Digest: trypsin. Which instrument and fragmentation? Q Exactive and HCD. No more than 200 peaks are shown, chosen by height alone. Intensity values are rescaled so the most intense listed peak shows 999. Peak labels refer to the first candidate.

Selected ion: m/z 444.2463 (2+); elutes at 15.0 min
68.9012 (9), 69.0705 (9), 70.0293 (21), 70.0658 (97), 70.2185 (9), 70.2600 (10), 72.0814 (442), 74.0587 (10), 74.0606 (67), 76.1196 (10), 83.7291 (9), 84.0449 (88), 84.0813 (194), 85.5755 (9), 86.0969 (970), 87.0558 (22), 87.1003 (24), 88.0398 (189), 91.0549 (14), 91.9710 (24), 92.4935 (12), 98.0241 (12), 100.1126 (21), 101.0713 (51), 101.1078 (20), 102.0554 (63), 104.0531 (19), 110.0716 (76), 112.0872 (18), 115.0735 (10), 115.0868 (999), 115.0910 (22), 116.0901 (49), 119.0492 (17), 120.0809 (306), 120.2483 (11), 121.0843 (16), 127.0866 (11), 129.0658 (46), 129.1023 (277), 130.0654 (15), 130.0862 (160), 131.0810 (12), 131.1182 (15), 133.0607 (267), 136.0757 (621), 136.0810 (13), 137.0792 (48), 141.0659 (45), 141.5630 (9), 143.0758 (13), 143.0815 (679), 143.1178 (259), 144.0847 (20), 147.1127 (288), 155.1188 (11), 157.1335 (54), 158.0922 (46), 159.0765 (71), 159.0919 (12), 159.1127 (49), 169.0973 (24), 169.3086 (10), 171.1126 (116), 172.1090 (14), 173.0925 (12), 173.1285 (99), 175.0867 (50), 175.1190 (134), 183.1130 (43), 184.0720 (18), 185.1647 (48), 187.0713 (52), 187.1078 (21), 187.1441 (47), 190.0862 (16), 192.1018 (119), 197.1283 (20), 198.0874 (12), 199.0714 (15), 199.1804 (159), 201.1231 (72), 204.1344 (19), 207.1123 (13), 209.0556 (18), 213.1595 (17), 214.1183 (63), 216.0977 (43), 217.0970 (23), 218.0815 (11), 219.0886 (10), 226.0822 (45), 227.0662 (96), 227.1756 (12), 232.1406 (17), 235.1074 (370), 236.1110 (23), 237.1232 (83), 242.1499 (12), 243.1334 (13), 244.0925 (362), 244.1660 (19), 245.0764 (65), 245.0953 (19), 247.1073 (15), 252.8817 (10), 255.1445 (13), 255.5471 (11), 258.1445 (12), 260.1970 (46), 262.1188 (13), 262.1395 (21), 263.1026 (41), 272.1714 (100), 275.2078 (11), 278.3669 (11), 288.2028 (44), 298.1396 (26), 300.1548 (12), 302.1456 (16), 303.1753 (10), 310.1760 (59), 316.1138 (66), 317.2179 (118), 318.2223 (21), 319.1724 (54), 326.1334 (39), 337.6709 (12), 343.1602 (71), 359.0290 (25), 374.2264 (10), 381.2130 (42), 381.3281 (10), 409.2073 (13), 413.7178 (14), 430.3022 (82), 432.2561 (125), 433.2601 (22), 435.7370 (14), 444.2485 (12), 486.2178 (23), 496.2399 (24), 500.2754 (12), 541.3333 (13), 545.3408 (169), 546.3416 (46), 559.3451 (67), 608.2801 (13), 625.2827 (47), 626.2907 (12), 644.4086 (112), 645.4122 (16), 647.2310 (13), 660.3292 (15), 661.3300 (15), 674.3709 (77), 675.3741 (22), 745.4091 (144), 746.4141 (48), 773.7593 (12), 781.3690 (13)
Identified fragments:
y1: 147.1127
y2: 260.1970
y3: 317.2179
y4: 430.3022
y5: 559.3451
y6: 674.3709
y7: 745.4091
b2: 143.0815
b3: 214.1183
y1-H2O: 129.1023
y1-NH3: 130.0862
y5-H2O: 541.3333
a2: 115.0868
p++: 444.2485
internal ELG: 300.1548
internal ADE: 316.1138
immonium E-H2O: 84.0449
immonium K-NH3: 84.0813
immonium L/I: 86.0969
immonium D: 88.0398
immonium K: 101.1078
immonium E: 102.0554
immonium L/I 13C: 87.1003
a2 13C: 116.0901
b2 13C: 144.0847
y3 13C: 318.2223
y6 13C: 675.3741
y7 13C: 746.4141
Sequences that fit:
#1 AAADELGLK 99%
Mods: none | Monoisotopic mass: 886.4760 Da | Explained intensity: 42% | Bonds covered: 7 of 8 | Order not shown by the fragments: none